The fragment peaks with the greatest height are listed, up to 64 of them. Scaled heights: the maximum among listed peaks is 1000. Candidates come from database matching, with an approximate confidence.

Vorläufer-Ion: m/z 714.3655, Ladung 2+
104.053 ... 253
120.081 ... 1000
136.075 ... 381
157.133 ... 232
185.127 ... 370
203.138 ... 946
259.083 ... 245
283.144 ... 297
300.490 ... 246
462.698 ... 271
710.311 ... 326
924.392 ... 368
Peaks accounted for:
  203.14 y2 +LA
  710.31 b6
  185.13 y2-H2O
  924.39 b8-H2O
  283.14 a2
  104.05 imm(M)
  120.08 imm(F)
  136.08 imm(Y)
Peptide candidates:
1) YFAQEAMTVLALA [60%]
Measured neutral mass: 1426.716 Da

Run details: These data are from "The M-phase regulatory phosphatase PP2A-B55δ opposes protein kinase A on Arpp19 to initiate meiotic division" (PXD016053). Species: Xenopus laevis. Cleaved with trypsin. Spectrometer: Q Exactive Plus.